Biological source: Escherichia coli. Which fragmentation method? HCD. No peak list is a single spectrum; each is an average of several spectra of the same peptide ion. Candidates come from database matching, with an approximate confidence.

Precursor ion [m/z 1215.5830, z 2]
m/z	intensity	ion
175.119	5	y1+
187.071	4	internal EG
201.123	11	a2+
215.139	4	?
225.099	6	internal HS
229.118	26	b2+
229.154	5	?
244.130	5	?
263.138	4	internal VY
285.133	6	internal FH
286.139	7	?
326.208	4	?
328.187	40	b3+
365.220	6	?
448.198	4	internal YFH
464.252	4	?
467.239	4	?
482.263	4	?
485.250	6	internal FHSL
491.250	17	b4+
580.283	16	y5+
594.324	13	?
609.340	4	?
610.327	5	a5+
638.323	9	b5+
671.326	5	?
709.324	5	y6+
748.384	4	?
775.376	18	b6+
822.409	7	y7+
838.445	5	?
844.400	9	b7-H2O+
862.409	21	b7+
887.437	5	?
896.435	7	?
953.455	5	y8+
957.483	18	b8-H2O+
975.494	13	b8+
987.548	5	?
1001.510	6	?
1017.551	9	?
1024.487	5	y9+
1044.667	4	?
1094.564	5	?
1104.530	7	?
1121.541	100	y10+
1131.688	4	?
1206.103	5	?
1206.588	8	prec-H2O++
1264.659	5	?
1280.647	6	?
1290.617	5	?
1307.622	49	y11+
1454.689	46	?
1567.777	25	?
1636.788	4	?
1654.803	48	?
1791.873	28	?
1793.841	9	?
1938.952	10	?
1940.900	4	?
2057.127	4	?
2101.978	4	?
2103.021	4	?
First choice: DIVYFHSLF[Deamidated]WPAMLEGSNFR
Chance of being right: 99%
Close rivals: none
Mods: deamidation on F9
Molecular formula: C116H160N26O30S
Monoisotopic mass: 2429.1514 Da
Explained intensity: 56%
Backbone bonds with an ion: 15 of 19
From protein: Methionine--tRNA ligase (metG, P00959)
Residues whose order the peaks leave open: D1-I2, G16-F19